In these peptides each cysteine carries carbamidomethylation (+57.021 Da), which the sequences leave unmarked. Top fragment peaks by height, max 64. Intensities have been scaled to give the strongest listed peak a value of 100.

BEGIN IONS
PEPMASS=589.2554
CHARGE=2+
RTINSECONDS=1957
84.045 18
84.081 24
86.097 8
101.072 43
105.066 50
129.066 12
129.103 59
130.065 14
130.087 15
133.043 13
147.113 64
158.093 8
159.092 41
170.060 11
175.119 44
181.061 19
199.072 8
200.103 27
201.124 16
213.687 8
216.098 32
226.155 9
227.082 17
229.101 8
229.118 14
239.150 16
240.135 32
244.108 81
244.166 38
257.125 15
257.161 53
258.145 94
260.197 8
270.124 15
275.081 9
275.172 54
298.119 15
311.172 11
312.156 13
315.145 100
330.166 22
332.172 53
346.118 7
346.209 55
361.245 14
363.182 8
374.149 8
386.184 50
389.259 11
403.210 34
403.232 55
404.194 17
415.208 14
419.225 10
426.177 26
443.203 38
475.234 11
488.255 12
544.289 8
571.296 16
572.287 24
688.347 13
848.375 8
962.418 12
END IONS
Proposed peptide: SQNCVNACPK
Confidence: 90%
Mass error: -4.5 ppm
Bonds covered: 7 of 9
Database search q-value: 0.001
Explained peaks: 84.045 = imm Q-NH3; 84.081 = imm K-NH3; 101.072 = imm Q; 129.103 = y1-H2O; 130.087 = y1-NH3; 133.043 = imm C(cam); 147.113 = y1; 199.072 = b2-NH3; 216.098 = b2; 226.155 = y2-H2O; 244.166 = y2; 386.184 = y3-H2O; 404.194 = y3; 475.234 = y4; 688.347 = y6; 848.375 = y7; 962.418 = y8

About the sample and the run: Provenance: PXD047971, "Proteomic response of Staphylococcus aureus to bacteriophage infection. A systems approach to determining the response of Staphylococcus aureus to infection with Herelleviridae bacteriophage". Source organism: Staphylococcus aureus. The sample: strain: SA191REV (sequence type 239); material: cells; medium: LB. Digestion enzyme: trypsin. The mass spectrometer was Q Exactive HF.